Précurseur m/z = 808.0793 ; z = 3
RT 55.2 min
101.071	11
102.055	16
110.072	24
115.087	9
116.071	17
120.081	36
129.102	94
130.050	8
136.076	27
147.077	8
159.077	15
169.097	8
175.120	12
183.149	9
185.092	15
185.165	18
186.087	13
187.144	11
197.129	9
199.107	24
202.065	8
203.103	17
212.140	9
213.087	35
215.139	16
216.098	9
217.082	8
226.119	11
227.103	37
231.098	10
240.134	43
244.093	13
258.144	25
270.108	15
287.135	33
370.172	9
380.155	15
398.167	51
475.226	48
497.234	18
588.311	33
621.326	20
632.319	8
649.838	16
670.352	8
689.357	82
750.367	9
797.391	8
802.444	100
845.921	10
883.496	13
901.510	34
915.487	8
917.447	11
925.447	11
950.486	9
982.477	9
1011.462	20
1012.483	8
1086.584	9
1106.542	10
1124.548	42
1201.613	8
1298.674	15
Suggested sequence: SSSLEKSYELPDGQVITIGNER - confident
PTMs: none | Theoretical neutral mass: 2421.2023 Da | Bond coverage: 11 of 21 | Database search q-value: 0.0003 | Stretches of unproven order: S1-K6, S7-E9, G13-Q14, G19-E21
Peaks accounted for:
101.071	11 imm Q
102.055	16 imm E
110.072	24 ?
115.087	9 ?
116.071	17 ?
120.081	36 ?
129.102	94 ?
130.050	8 ?
136.076	27 imm Y
147.077	8 a(2)
159.077	15 ?
169.097	8 ?
175.120	12 y(1)
183.149	9 ?
185.092	15 PD-CO internal
185.165	18 ?
186.087	13 GQ internal
187.144	11 IT-CO internal
197.129	9 IT-H2O internal
199.107	24 ?
202.065	8 ?
203.103	17 ?
212.140	9 ?
213.087	35 PD internal
215.139	16 IT internal
216.098	9 ?
217.082	8 ?
226.119	11 ?
227.103	37 ?
231.098	10 ?
240.134	43 EK-H2O internal
244.093	13 b(3)-H2O
258.144	25 EK internal
270.108	15 PDG internal
287.135	33 y(2)-NH3
370.172	9 ?
380.155	15 ?
398.167	51 PDGQ internal
475.226	48 y(4)
497.234	18 b(9)-H2O++
588.311	33 y(5)
621.326	20 ?
632.319	8 b(6)
649.838	16 y(12)++
670.352	8 ?
689.357	82 y(6)
750.367	9 ?
797.391	8 ?
802.444	100 y(7)
845.921	10 ?
883.496	13 y(8)-H2O
901.510	34 y(8)
915.487	8 ?
917.447	11 ?
925.447	11 ?
950.486	9 ?
982.477	9 ?
1011.462	20 b(9)
1012.483	8 ?
1086.584	9 y(10)
1106.542	10 b(10)-H2O
1124.548	42 b(10)
1201.613	8 y(11)
1298.674	15 y(12)

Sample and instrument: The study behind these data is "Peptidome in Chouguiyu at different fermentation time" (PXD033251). Species: Siniperca chuatsi. Sample details: material: fermented fish (Chouguiyu); treatment: spontaneous fermentation; time: 8 days fermentation; extract: peptide extract (0.01 M HCl, ethanol deproteinised). Note that the peptides were measured with no protease digestion. The measurements used Q Exactive HF as the mass spectrometer and HCD for fragmentation.